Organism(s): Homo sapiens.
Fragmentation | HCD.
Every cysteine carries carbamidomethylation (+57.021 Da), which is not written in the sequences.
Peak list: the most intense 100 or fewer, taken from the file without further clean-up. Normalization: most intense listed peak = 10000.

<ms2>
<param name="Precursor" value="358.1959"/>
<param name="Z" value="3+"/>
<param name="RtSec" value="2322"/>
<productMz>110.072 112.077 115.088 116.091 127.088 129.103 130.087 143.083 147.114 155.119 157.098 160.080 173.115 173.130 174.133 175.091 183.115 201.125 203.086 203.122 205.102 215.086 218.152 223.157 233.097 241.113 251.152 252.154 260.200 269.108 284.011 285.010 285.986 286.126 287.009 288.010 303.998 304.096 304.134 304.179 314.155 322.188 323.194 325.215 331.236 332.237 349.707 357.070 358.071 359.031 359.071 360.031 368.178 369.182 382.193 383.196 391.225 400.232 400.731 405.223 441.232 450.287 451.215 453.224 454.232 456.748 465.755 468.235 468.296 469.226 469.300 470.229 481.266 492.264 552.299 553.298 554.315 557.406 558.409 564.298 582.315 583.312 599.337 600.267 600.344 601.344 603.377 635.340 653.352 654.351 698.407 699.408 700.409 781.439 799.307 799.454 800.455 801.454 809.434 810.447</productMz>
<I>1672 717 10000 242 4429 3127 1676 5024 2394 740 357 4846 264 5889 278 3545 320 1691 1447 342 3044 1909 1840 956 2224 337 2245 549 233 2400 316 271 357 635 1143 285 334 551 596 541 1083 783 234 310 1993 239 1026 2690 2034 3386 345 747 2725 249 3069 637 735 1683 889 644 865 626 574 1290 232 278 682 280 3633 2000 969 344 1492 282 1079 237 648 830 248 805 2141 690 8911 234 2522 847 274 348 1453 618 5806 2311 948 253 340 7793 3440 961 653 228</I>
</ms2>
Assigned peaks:
147.114,y1 +K
218.152,y2 +A
331.236,y3 +L
468.296,y4 +H
599.337,y5 +M
698.407,y6 +V
349.707,y6^2+
799.454,y7 +T
400.232,y7^2+
465.755,y8^2+ +M
143.083,b2 +AA
129.103,y1-H2O
130.087,y1-NH3
201.125,y2-NH3
450.287,y4-H2O
582.315,y5-NH3
781.439,y7-H2O
391.225,y7-H2O^2+
456.748,y8-H2O^2+
492.264,y9-H2O^2+
115.088,a2
175.091,int. AM-CO
203.086,int. AM
205.102,int. MT-CO
215.086,int. MT-H2O
223.157,int. HL-CO
233.097,int. MT
241.113,int. MH-CO
251.152,int. HL
269.108,int. MH
286.126,int. AMT-H2O
304.134,int. AMT
322.188,int. HLA
368.178,int. VMH
382.193,int. MHL
469.226,int. TVMH
481.266,int. VMHL
110.072,imm(H)
116.091,a2 isotope
252.154,int. HL isotope
323.194,int. HLA isotope
332.237,y3 isotope
369.182,int. VMH isotope
383.196,int. MHL isotope
400.731,y7^2+ isotope
469.300,y4 isotope
470.229,int. TVMH isotope
600.344,y5 isotope
601.344,y5 2nd isotope
699.408,y6 isotope
700.409,y6 2nd isotope
800.455,y7 isotope
801.454,y7 2nd isotope
Putative peptide: AAMTVMHLAK [almost certain]
Mods: none; Chemical formula: C46H81N13O12S2; Calculated monoisotopic mass: 1071.5569 Da; Mass error: +8.3 ppm; Protein match: Polycomb group RING finger protein 2 (PCGF2, P35227); Precursor neutral mass: 1071.566 Da